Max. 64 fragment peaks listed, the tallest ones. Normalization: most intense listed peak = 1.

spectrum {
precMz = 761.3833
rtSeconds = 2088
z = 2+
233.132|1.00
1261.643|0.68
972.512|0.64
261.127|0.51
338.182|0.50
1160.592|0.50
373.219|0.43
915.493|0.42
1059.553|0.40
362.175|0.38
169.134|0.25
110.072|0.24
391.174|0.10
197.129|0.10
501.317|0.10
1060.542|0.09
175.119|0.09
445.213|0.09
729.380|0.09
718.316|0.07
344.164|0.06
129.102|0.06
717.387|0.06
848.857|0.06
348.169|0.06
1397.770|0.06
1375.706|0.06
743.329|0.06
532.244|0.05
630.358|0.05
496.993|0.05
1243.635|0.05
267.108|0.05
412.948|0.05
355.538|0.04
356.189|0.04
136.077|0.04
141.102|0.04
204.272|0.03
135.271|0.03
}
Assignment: M(+15.99)ITTSGPTSEKPTR
Match probability: 99%
Molecular formula: C62H108N18O24S
Monoisotopic mass: 1520.7505 Da
Backbone bonds with an ion: 10 of 13
From protein: Mitogen-activated protein kinase kinase kinase 7 (MAP3K7, O43318)
Organism: Homo sapiens
Neutral mass: 1520.752 Da
Order taken from the database: M1-I2, P7-T8, P12-T13
Interpreted peaks:
y1 175.119
b2-CH4SO 197.129
a2 233.132
b2 261.127
b3-H2O 344.164
b3 362.175
y3 373.219
b4-H2O 445.213
y4 501.317
b5-H2O 532.244
y5 630.358
y6 717.387
prec-CH4SO(2+) 729.380
y8 915.493
y9 972.512
y10 1059.553
y11 1160.592
y12-H2O 1243.635
y12 1261.643

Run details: Species: Homo sapiens. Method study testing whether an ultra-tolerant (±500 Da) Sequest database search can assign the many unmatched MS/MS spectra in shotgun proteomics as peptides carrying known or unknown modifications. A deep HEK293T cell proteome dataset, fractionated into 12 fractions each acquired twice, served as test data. Recorded for this sample: strain: HEK293T; material: cells; method: Q Exactive, data-dependent MS/MS. The digest was prepared with trypsin. The fragments were produced by HCD.